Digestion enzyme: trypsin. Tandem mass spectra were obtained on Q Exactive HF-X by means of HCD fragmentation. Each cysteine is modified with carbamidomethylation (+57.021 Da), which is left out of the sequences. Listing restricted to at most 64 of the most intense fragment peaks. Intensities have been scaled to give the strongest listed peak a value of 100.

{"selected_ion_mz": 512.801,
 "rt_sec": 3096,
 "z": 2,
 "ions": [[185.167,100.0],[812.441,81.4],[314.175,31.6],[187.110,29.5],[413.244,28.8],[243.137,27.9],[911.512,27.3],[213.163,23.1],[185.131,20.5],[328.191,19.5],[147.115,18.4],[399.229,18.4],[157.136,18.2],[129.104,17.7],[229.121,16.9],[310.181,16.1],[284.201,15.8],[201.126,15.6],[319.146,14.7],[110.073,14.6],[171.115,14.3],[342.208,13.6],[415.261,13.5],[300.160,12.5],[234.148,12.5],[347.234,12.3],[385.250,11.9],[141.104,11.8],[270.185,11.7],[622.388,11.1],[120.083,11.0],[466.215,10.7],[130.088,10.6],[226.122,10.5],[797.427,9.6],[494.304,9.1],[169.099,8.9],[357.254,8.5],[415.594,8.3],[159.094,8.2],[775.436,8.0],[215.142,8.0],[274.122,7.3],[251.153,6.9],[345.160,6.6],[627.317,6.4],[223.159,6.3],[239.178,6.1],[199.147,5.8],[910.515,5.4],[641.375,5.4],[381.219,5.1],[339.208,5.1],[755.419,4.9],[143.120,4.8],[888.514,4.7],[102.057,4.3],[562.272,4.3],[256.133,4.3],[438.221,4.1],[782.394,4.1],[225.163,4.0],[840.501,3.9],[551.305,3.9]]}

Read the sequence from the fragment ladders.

The neutral mass of the precursor (m/z 512.801, 2+) is 1023.587 Da.

y ladder, starting at 19.018 for water plus a proton, read from the C-terminus:
y1 147.115: +128.097 = K
y2 234.148: +87.033 = S
y3 347.234: +113.086 = L/I
y4 494.304: +147.070 = F
y5 641.375: +147.071 = F
y6 755.419: +114.044 = N
y7 812.441: +57.022 = G
y8 911.512: +99.071 = V
Remainder from the last y ion to MH+: 113.08 = L/I

Here is the b series, read from the N-terminus and starting from a proton (1.007):
b2 213.163: +212.156 = a mass that would fit L/I + V
b3 270.185: +57.022 = G

So the match is IVGNFFLSK, and its mass works out to 1023.575 Da. The masses do not tell L from I, so that choice is not read from the ladders.

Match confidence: 99%
Assignments: 120.08: F immonium; 129.10: y1-H2O; 130.09: y1-NH3; 147.12: y1; 185.17: a2; 213.16: b2; 234.15: y2; 270.19: b3; 319.15: int. GNF; 347.23: y3; 466.22: int. GNFF; 494.30: y4; 641.38: y5; 755.42: y6; 812.44: y7; 911.51: y8